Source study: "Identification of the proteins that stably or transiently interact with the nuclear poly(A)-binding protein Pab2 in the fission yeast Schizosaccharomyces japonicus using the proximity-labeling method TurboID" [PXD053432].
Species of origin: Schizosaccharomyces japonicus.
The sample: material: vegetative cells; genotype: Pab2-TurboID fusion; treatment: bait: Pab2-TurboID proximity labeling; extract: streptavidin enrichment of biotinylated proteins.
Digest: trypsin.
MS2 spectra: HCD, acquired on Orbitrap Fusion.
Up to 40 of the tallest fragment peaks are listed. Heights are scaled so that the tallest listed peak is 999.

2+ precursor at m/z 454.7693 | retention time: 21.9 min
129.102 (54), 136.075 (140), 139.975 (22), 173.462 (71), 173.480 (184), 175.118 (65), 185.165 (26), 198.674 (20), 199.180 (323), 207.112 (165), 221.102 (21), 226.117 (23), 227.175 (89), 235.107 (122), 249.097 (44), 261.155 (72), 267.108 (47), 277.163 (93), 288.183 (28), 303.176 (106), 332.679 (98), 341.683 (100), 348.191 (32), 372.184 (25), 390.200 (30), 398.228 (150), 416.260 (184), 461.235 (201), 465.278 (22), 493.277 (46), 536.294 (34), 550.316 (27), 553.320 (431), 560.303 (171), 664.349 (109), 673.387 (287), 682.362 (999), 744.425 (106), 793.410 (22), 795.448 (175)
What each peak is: 175.118 y1 +R, 303.176 y2 +Q, 416.260 y3 +I, 553.320 y4 +H, 277.163 y4²⁺, 682.362 y5 +E, 341.683 y5²⁺, 795.448 y6 +I, 398.228 y6²⁺, 227.175 b2 +LI, 493.277 b4 +EH, 536.294 y4-NH3, 664.349 y5-H2O, 332.679 y5-H2O²⁺, 199.180 a2, 465.278 a4, 249.097 EH-H2O internal, 267.108 EH internal
Sequence: LIEHIQR, probability 0.99
Mods: none
Chemical formula: C40H69N13O11
Monoisotopic mass: 907.5240 Da
Mass error: +0.1 ppm
Cleavages seen: 6 of 6
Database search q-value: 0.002
Neutral mass: 907.524 Da
Termini: one end was not made by the enzyme
Residues whose order the peaks leave open: none